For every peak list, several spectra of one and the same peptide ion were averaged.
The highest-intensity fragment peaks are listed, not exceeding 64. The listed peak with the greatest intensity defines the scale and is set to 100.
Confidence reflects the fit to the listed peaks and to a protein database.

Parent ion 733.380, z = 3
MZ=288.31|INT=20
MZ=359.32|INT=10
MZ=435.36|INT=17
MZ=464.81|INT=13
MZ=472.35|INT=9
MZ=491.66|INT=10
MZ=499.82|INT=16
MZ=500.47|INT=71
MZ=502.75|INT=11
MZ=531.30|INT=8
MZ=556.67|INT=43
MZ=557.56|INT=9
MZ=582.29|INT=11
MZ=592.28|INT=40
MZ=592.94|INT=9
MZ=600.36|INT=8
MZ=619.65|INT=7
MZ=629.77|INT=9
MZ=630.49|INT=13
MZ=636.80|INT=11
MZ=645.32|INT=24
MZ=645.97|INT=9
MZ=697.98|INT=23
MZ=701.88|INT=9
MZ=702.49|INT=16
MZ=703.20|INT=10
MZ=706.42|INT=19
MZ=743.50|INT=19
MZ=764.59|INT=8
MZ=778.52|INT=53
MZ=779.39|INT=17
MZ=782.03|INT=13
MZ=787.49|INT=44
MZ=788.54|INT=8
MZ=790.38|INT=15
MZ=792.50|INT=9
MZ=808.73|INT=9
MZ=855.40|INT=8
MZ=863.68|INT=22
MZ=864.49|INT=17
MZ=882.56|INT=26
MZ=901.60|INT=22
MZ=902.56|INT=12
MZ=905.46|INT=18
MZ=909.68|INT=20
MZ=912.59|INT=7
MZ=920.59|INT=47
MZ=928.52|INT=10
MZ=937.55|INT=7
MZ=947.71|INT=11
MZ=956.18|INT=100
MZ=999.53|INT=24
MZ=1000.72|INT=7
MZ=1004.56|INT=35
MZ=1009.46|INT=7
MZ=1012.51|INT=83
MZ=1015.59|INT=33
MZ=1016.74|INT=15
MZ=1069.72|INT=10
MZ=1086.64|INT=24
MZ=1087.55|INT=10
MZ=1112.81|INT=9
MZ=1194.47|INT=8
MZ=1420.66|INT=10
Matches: {"[+229.1629]-EGNFDLVGNNMPVFFIR": 0.99}
Formula: C98[13C]4H153N24[15N]O27S | Calculated mass: 2197.1193 Da | Bond coverage: 11 of 16 | Protein match: Catalase isozyme 1 (CAT1, P18122) | Protein positions: 130-146 | Species: Zea mays | Residues whose order the peaks leave open: G2-D5, P12-V13
Fragment matches: 288.31 is y2, 359.32 is b1, 435.36 is y3, 531.30 is b8(2+), 582.29 is y4, 645.32 is b10(2+), 701.88 is b11-H2O(2+), 778.52 is y6, 779.39 is y6+i, 792.50 is b5, 882.56 is b14(2+), 905.46 is b6, 909.68 is y7, 920.59 is y16(2+), 956.18 is b15(2+), 1004.56 is b7, 1012.51 is b16(2+), 1420.66 is b11

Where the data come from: Sample: Zea mays. For these spectra the fragmentation method was CID. Fragment tolerance: 0.5 m/z.